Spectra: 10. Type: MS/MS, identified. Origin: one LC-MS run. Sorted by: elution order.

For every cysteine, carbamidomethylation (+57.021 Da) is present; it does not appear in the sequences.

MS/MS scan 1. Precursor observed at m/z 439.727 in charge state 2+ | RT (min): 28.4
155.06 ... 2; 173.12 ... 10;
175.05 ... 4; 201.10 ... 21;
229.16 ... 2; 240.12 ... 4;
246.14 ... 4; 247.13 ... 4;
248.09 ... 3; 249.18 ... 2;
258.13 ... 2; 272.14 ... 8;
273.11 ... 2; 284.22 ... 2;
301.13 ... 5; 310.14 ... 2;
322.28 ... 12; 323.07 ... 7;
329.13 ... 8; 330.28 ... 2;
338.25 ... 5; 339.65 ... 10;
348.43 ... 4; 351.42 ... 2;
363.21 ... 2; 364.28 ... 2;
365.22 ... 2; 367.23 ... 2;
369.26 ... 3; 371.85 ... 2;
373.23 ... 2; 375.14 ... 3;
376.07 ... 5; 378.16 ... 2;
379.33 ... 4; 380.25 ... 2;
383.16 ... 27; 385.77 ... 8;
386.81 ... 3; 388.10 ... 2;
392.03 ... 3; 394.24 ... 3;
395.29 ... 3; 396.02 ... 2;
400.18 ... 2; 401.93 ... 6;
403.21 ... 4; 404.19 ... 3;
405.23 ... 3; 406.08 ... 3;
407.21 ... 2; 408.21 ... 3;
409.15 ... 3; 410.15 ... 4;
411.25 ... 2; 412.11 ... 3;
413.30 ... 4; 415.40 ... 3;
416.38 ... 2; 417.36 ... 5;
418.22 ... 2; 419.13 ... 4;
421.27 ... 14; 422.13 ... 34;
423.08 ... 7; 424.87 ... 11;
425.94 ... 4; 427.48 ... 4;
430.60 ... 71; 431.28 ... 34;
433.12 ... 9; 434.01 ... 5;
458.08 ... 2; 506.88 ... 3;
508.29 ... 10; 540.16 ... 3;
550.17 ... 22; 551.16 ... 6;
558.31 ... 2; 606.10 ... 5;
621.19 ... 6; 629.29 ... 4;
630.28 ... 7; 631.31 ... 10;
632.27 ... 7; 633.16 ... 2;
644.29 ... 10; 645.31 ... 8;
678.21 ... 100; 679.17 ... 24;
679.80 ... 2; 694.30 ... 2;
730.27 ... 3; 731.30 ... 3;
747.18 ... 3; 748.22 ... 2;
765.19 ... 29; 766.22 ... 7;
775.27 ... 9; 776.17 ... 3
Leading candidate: LSGANNFR
Match confidence: firm
Other contenders: none in contention
Monoisotopic mass: 877.4406 Da
Protein: HTH-type transcriptional regulator MalT (malT, Q8X701)
Organism: Escherichia coli
Interpreted peaks: 173.12 (a2); 175.05 (y1); 201.10 (b2); 240.12 (b3-H2O); 258.13 (b3); 322.28 (y2); 329.13 (b4); 339.65 (y6²⁺); 383.16 (y7²⁺); 419.13 (y3-NH3); 430.60 (precursor-H2O²⁺); 540.16 (b6-NH3); 550.17 (y4); 551.16 (y4 13C); 678.21 (y6); 679.17 (y6 13C); 765.19 (y7); 766.22 (y7 13C)

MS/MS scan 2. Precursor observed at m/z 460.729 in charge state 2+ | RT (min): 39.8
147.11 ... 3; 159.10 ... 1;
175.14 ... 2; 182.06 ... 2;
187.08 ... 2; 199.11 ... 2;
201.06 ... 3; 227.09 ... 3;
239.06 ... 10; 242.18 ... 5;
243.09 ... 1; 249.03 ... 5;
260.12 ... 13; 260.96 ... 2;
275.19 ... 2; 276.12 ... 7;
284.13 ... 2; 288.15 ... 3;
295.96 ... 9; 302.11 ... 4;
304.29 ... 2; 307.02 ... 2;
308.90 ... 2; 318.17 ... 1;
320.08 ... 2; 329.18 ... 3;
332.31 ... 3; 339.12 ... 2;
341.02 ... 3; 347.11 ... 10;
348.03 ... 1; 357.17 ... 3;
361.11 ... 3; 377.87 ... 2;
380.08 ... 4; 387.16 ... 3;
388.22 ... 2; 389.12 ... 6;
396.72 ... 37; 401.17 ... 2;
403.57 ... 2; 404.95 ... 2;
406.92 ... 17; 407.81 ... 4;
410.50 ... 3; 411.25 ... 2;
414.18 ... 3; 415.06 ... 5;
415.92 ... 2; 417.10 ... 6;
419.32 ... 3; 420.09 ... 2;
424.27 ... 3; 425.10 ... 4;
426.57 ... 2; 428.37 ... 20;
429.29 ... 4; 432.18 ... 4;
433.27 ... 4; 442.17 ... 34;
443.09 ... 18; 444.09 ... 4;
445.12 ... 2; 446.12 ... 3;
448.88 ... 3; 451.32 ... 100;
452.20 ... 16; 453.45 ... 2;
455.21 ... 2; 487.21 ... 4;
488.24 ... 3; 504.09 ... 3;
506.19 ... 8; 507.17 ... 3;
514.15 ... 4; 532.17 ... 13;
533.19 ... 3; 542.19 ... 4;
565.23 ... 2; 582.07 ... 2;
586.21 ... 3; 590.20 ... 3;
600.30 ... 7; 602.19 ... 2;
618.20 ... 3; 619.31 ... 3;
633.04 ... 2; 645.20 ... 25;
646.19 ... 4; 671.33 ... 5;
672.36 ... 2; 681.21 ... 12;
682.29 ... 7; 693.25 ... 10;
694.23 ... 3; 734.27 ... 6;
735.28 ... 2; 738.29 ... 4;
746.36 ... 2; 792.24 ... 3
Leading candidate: GAM(ox)LDELR
Match confidence: firm
Other contenders: none in contention
Monoisotopic mass: 919.4433 Da
Protein: RNA polymerase sigma factor FliA (fliA, P0AEM8)
Organism: Escherichia coli
Interpreted peaks: 175.14 (y1); 276.12 (b3); 288.15 (y2); 389.12 (b4); 396.72 (y6²⁺); 417.10 (y3); 451.32 (precursor-H2O²⁺); 504.09 (b5); 514.15 (y4-H2O); 532.17 (y4); 533.19 (y4 13C); 645.20 (y5); 646.19 (y5 13C); 792.24 (y6)

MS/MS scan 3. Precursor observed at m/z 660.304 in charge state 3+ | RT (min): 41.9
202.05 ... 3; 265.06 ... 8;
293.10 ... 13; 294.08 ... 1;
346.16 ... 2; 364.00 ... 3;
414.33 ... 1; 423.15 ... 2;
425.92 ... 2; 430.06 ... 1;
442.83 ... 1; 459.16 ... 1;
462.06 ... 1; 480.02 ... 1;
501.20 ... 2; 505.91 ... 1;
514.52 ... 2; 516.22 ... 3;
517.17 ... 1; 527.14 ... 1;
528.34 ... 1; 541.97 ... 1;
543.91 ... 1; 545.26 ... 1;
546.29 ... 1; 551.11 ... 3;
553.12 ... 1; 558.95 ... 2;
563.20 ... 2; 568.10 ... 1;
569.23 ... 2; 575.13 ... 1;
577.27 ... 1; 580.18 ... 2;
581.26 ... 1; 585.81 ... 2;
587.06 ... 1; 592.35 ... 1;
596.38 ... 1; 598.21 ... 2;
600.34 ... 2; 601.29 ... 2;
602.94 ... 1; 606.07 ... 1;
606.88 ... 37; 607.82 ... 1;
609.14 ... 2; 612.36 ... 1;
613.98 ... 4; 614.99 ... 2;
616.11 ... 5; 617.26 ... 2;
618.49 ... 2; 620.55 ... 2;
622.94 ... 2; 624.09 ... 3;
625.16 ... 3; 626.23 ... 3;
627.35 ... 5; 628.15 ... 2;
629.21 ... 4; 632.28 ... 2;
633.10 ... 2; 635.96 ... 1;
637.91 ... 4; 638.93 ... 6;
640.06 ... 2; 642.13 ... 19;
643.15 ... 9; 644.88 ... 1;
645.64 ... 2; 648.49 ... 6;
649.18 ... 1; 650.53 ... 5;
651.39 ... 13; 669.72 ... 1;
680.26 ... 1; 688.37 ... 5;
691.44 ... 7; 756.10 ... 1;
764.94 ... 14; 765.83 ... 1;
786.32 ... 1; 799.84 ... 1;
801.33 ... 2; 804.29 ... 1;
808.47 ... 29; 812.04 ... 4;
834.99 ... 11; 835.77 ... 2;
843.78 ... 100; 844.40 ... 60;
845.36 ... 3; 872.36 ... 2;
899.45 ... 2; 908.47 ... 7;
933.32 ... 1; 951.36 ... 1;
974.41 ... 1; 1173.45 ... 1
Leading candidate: YEASFKPQSGGM(ox)EQTFR
Match confidence: firm
Other contenders: none in contention
Monoisotopic mass: 1977.8891 Da
Protein: Uncharacterized protein YhhM (yhhM, P37615)
Organism: Escherichia coli
Interpreted peaks: 265.06 (a2); 293.10 (b2); 551.11 (y4); 598.21 (b5); 627.35 (y11²⁺); 642.13 (b12-NH3²⁺); 650.53 (b12²⁺); 691.44 (y12²⁺); 764.94 (y13²⁺); 808.47 (y14²⁺); 834.99 (y15-H2O²⁺); 843.78 (y15²⁺); 899.45 (y16-H2O²⁺); 908.47 (y16²⁺)

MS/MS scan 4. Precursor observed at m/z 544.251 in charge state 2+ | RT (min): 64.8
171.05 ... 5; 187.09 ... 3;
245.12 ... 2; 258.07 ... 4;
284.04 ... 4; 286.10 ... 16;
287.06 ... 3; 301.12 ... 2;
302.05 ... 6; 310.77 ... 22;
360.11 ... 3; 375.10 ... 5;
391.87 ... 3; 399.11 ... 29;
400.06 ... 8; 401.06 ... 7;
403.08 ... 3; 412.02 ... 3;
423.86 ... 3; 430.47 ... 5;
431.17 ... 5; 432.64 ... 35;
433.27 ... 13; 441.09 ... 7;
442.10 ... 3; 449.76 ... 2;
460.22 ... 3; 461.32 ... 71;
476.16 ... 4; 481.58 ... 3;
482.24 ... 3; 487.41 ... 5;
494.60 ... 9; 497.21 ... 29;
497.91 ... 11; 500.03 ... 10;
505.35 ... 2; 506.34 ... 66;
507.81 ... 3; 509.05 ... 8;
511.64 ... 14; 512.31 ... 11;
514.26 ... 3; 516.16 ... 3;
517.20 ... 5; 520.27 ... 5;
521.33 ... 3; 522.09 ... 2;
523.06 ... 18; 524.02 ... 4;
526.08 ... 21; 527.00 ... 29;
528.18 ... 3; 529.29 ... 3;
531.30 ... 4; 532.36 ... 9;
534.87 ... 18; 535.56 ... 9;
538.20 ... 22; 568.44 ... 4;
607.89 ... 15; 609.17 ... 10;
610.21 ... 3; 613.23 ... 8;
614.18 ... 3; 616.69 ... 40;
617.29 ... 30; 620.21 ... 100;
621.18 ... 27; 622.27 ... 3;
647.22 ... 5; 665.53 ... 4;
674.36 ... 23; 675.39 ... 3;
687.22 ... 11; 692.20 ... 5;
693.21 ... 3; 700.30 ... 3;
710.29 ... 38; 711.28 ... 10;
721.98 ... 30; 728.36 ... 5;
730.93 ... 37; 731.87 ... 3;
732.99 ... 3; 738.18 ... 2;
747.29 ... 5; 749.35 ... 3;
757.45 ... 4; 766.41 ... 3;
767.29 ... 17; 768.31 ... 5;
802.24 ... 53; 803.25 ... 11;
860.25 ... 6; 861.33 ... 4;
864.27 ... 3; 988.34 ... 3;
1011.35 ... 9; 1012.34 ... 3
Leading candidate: VWDFVM(ox)M(ox)K
Match confidence: good
Other contenders: none in contention
Monoisotopic mass: 1086.4878 Da
Protein: D-alanyl-D-alanine carboxypeptidase DacC (dacC, P08506)
Organism: Escherichia coli
Interpreted peaks: 258.07 (a2); 286.10 (b2); 441.09 (y3); 535.56 (precursor-H2O²⁺); 647.22 (b5); 687.22 (y5); 802.24 (y6); 803.25 (y6 13C); 988.34 (y7)

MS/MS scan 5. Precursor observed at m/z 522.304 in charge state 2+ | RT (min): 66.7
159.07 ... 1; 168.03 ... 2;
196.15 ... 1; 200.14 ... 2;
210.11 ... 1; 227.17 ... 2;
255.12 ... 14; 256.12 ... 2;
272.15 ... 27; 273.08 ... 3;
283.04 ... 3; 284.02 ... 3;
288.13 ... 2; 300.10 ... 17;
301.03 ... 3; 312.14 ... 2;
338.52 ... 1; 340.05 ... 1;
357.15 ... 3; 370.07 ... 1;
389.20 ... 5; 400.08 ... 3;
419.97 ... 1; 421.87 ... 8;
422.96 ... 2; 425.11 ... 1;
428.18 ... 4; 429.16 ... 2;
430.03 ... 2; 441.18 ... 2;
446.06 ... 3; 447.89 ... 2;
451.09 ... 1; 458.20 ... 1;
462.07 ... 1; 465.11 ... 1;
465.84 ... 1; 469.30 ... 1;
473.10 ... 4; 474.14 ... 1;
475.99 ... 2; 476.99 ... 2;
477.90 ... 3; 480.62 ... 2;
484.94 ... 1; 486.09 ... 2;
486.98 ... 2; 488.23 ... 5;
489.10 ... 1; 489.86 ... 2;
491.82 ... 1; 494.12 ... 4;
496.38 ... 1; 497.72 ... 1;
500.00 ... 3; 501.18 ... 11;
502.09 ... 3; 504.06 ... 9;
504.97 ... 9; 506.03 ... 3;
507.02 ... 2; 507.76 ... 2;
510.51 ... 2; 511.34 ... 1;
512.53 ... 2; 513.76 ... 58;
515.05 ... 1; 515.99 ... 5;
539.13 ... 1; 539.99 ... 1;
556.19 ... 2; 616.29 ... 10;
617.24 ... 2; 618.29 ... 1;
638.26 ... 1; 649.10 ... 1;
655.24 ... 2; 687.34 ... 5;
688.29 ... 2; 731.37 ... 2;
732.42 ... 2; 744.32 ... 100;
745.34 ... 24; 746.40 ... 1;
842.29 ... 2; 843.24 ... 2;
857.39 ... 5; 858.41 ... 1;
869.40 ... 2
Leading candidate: WLGAQVTLR
Match confidence: firm
Other contenders: none in contention
Monoisotopic mass: 1042.5924 Da
Protein: Probable deoxycholate-binding periplasmic protein YgiS (ygiS, Q46863)
Organism: Escherichia coli
Interpreted peaks: 272.15 (a2); 300.10 (b2); 357.15 (b3); 389.20 (y3); 428.18 (b4); 488.23 (y4); 489.10 (y4 13C); 556.19 (b5); 616.29 (y5); 617.24 (y5 13C); 655.24 (b6); 687.34 (y6); 688.29 (y6 13C); 744.32 (y7); 745.34 (y7 13C); 857.39 (y8); 858.41 (y8 13C)

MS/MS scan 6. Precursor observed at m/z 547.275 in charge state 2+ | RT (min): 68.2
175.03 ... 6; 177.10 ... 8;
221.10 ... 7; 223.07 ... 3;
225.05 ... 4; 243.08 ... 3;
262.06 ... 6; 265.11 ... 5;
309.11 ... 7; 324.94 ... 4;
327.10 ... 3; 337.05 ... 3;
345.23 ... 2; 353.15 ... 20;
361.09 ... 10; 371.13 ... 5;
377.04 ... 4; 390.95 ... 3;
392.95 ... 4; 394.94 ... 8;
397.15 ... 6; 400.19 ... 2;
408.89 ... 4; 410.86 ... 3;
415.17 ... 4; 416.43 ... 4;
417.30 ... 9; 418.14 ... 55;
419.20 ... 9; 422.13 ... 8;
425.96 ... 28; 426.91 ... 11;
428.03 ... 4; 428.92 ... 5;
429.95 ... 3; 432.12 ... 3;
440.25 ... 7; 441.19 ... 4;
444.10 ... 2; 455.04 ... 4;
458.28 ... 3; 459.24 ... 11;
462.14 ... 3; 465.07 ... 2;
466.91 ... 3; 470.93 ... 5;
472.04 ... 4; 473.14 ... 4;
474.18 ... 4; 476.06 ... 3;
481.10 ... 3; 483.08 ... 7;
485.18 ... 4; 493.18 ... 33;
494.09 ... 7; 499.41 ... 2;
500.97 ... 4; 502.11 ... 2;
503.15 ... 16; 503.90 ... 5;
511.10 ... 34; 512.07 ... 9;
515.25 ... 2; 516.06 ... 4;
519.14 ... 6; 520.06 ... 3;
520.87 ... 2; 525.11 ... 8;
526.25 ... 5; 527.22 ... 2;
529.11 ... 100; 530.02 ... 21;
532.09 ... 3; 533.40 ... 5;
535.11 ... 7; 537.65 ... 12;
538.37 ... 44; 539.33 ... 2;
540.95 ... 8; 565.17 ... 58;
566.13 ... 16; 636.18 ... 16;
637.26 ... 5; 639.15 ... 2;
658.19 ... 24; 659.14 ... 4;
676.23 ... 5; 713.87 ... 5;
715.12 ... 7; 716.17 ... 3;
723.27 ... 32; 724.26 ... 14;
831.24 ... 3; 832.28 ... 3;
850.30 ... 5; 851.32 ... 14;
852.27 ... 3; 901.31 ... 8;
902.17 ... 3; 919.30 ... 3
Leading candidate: ELQSAFGWR
Match confidence: firm
Other contenders: none in contention
Monoisotopic mass: 1092.5352 Da
Protein: 2-octaprenyl-6-methoxyphenol hydroxylase (ubiH, P25534)
Organism: Escherichia coli
Interpreted peaks: 175.03 (y1); 225.05 (b2-H2O); 243.08 (b2); 353.15 (b3-H2O or y6-H2O²⁺); 361.09 (y2); 371.13 (b3); 417.30 (y7-H2O²⁺); 418.14 (y3); 419.20 (y3 13C); 511.10 (b5-H2O); 512.07 (b5-H2O 13C); 529.11 (b5); 530.02 (b5 13C); 538.37 (precursor-H2O²⁺); 565.17 (y4); 566.13 (y4 13C); 636.18 (y5); 637.26 (y5 13C); 658.19 (b6-H2O); 676.23 (b6); 723.27 (y6); 724.26 (y6 13C); 851.32 (y7); 852.27 (y7 13C); 901.31 (b8-H2O); 902.17 (b8-H2O 13C); 919.30 (b8)

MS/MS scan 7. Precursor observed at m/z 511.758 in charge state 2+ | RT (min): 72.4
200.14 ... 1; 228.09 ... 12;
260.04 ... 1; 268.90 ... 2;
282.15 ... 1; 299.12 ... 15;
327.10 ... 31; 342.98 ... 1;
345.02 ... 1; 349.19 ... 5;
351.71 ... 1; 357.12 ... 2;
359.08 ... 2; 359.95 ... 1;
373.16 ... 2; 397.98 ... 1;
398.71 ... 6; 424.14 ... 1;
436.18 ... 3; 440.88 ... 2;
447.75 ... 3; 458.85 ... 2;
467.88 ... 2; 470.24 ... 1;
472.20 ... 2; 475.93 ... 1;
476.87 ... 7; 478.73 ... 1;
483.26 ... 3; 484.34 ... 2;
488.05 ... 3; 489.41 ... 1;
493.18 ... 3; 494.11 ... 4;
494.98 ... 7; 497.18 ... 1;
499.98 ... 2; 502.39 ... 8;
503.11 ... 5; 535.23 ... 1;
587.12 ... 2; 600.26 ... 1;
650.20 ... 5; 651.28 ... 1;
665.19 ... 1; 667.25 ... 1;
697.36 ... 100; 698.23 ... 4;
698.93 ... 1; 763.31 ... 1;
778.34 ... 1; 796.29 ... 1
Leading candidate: GAMLDVFNR
Match confidence: good
Other contenders: none in contention
Monoisotopic mass: 1021.5015 Da
Protein: Glyoxylate/hydroxypyruvate reductase A (ghrA, Q8X9K1)
Organism: Escherichia coli
Interpreted peaks: 373.16 (b4); 436.18 (y3); 447.75 (y7²⁺); 483.26 (y8²⁺); 488.05 (b5); 587.12 (b6); 650.20 (y5); 651.28 (y5 13C)

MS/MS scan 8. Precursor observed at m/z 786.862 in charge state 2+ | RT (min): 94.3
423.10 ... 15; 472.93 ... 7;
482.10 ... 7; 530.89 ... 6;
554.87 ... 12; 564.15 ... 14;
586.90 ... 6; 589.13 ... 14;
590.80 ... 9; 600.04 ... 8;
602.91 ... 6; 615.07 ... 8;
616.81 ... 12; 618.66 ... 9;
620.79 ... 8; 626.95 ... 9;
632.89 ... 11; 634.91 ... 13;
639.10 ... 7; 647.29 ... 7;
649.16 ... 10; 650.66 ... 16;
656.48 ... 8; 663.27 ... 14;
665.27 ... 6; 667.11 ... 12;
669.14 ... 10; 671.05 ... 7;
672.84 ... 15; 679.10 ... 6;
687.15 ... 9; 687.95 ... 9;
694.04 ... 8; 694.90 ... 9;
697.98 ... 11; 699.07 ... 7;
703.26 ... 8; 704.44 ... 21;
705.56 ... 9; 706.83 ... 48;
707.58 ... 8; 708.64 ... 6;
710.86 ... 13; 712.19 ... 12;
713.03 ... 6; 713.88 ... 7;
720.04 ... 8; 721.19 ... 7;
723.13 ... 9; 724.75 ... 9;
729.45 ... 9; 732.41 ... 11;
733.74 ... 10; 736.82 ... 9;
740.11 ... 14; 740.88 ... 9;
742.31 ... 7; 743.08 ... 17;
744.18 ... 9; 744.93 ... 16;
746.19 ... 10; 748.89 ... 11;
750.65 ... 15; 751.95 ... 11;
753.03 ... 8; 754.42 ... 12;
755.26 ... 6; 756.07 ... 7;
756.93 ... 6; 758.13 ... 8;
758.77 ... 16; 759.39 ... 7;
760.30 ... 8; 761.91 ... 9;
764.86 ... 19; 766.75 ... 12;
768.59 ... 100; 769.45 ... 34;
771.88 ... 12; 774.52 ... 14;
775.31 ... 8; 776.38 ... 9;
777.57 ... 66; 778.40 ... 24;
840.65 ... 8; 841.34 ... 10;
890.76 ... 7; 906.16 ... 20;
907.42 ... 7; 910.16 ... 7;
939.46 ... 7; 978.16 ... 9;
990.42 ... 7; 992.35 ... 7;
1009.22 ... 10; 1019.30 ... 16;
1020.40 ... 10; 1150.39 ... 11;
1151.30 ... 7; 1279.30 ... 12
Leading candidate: CDFMLDQVGNVFK
Match confidence: firm
Other contenders: none in contention
Monoisotopic mass: 1571.7112 Da
Protein: Ribonuclease R (rnr, P21499)
Organism: Escherichia coli
Interpreted peaks: 423.10 (b3); 564.15 (y5); 639.10 (a5); 649.16 (b5-H2O or y11²⁺); 663.27 (y6); 667.11 (b5); 706.83 (y12²⁺); 777.57 (precursor-H2O²⁺); 906.16 (y8); 910.16 (b7); 992.35 (b8-NH3); 1009.22 (b8); 1019.30 (y9); 1020.40 (y9 13C); 1150.39 (y10); 1151.30 (y10 13C); 1279.30 (b11)

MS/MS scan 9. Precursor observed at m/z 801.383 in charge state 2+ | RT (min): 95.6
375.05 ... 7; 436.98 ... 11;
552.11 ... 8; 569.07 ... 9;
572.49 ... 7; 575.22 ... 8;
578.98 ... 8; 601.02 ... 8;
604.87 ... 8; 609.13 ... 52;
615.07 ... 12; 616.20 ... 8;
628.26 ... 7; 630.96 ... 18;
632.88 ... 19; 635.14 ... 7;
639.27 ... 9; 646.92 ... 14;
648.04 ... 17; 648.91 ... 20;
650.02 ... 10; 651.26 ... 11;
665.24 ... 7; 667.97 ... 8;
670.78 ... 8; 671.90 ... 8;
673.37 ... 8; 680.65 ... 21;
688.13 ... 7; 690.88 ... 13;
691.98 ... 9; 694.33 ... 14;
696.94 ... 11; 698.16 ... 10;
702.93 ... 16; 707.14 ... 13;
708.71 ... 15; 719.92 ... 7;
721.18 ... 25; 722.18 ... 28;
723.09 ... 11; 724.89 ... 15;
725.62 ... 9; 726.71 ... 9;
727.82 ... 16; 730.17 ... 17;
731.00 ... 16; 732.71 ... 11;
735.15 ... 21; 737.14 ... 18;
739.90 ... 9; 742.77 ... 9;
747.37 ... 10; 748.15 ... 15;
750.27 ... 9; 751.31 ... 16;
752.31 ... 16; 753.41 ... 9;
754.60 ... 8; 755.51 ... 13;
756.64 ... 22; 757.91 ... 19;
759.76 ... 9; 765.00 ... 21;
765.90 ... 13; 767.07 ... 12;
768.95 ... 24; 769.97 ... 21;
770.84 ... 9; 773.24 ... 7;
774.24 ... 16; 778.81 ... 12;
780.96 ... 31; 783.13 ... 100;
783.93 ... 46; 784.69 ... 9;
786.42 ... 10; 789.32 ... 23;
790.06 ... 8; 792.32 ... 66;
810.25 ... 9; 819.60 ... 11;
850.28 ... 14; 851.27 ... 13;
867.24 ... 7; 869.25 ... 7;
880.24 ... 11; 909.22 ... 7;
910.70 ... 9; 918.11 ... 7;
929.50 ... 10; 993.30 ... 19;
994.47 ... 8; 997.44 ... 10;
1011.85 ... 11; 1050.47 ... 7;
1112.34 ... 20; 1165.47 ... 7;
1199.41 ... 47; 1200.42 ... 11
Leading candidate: AAFISDFQLGDFDR
Match confidence: firm
Other contenders: none in contention
Monoisotopic mass: 1600.7522 Da
Protein: Sorbitol-6-phosphate 2-dehydrogenase (srlD, P05707)
Organism: Escherichia coli
Interpreted peaks: 375.05 (a4); 436.98 (y3); 552.11 (y4); 609.13 (y5); 722.18 (y6); 723.09 (y6 13C); 792.32 (precursor-H2O²⁺); 850.28 (y7); 880.24 (b8); 993.30 (b9); 994.47 (b9 13C); 997.44 (y8); 1050.47 (b10); 1112.34 (y9); 1165.47 (b11); 1199.41 (y10); 1200.42 (y10 13C)

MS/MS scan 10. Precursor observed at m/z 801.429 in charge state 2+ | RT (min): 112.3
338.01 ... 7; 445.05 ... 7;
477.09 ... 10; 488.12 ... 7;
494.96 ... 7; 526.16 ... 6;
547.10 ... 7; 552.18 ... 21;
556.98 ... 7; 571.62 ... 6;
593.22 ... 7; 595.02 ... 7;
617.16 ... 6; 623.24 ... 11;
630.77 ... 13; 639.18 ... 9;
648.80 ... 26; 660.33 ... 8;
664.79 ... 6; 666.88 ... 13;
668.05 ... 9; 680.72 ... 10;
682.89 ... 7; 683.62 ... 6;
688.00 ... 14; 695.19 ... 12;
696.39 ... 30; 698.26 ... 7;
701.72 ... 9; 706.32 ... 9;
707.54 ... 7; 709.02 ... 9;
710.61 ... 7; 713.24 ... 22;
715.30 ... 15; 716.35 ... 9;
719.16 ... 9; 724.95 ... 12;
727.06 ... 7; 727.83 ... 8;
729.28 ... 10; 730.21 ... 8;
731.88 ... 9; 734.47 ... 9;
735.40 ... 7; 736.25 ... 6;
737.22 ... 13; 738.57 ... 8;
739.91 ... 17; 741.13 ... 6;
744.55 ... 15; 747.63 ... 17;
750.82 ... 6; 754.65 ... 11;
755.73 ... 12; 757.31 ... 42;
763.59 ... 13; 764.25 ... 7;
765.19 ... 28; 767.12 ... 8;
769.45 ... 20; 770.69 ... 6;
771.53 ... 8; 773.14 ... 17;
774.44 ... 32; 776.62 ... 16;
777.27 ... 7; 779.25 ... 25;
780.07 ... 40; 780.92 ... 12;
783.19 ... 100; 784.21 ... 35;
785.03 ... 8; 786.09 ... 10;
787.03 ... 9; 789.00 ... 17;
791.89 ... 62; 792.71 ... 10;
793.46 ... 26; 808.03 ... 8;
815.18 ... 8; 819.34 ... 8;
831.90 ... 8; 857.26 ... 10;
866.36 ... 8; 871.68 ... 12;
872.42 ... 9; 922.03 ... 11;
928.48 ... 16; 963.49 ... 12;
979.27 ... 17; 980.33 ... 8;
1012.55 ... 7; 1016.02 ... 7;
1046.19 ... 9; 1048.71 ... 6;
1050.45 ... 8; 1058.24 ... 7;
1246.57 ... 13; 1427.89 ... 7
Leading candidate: (pyro)-QVADELGIGIATLYR
Match confidence: firm
Other contenders: none in contention
Monoisotopic mass: 1600.8461 Da
Protein: Putative uric acid sigma-54-dependent transcriptional regulator UacR (uacR, Q46802)
Organism: Escherichia coli
Interpreted peaks: 338.01 (y2); 526.16 (b5); 552.18 (y4); 623.24 (y5); 639.18 (b6); 696.39 (b7 or y13²⁺); 793.46 (y7); 866.36 (b9); 963.49 (y9); 979.27 (b10); 980.33 (b10 13C); 1050.45 (b11); 1246.57 (b13-H2O)

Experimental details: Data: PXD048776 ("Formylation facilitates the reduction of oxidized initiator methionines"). Origin (species): Escherichia coli. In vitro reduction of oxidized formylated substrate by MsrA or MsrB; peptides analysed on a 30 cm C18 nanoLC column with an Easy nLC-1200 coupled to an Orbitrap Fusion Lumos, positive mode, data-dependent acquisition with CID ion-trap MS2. Conditions of this sample: method: C18 nanoLC, Orbitrap Fusion Lumos, positive mode, DDA CID. Proteolytic enzyme: trypsin. The fragments were produced by CID. MS2 resolution: low (0.5 m/z tolerance).